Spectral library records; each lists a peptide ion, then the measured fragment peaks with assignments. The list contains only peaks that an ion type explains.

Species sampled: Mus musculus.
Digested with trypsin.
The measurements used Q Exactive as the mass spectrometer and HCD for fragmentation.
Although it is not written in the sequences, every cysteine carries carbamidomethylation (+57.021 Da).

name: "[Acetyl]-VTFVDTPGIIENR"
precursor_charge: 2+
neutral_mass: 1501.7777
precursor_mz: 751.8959
peaks:
  - [114.091, 423, "a1"]
  - [120.080, 277, "Imm-F"]
  - [175.118, 130, "y1"]
  - [181.096, 30, "int(TP-H2O)"]
  - [199.107, 64, "int(TP)"]
  - [215.138, 229, "a2"]
  - [217.081, 75, "int(DT)"]
  - [219.148, 131, "int(FV-CO)"]
  - [221.127, 60, "int(TF-CO)"]
  - [225.122, 999, "b2-H2O"]
  - [243.133, 350, "b2"]
  - [247.143, 70, "int(FV)"]
  - [249.122, 27, "int(TF)"]
  - [268.164, 33, "int(PGI)"]
  - [272.133, 35, "y2-NH3"]
  - [289.161, 171, "y2"]
  - [316.149, 42, "int(VDT)"]
  - [362.169, 61, "int(FVD)"]
  - [372.191, 507, "b3-H2O"]
  - [390.202, 99, "b3"]
  - [399.724, 28, "y7(2+)"]
  - [418.202, 69, "y3"]
  - [463.219, 35, "int(TFVD)"]
  - [489.266, 25, "b4"]
  - [531.287, 101, "y4"]
  - [687.335, 28, "b6-H2O"]
  - [701.391, 77, "y6"]
  - [781.418, 48, "y7-NH3"]
  - [798.444, 723, "y7"]
  - [899.490, 408, "y8"]
  - [996.514, 73, "y9-H2O"]
  - [1014.517, 505, "y9"]
  - [1113.587, 237, "y10"]
  - [1242.638, 25, "y11-H2O"]
  - [1260.656, 188, "y11"]
  - [1361.707, 35, "y12"]
Reliability: highly likely, 85%

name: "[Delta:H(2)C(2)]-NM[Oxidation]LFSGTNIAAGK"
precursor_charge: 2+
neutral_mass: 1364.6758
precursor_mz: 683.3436
peaks:
  - [113.071, 110, "a1"]
  - [120.081, 288, "Imm-F"]
  - [129.102, 209, "y1-H2O"]
  - [130.086, 71, "y1-NH3"]
  - [141.065, 43, "b1"]
  - [147.112, 118, "y1"]
  - [186.123, 69, "y2-H2O"]
  - [204.133, 229, "y2"]
  - [224.102, 124, "b2-CH4SO"]
  - [235.107, 44, "int(FS)"]
  - [271.073, 63, "b2-NH3"]
  - [275.171, 187, "y3"]
  - [288.100, 999, "b2"]
  - [346.208, 298, "y4"]
  - [373.192, 53, "a3"]
  - [401.186, 223, "b3"]
  - [573.335, 71, "y6"]
  - [731.402, 177, "y8"]
  - [818.435, 463, "y9"]
  - [965.505, 431, "y10"]
  - [1078.583, 122, "y11"]
Reliability: highly likely, 90%

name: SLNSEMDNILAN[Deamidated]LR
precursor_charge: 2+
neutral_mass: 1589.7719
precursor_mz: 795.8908
peaks:
  - [173.128, 892, "a2"]
  - [175.118, 391, "y1"]
  - [201.123, 553, "b2"]
  - [288.202, 999, "y2"]
  - [403.227, 228, "y3"]
  - [474.264, 516, "y4"]
  - [587.349, 256, "y5"]
  - [700.435, 250, "y6"]
  - [814.473, 373, "y7"]
  - [929.501, 472, "y8"]
  - [1060.542, 790, "y9"]
  - [1189.585, 280, "y10"]
  - [1276.608, 391, "y11"]
Reliability: almost certain, 99%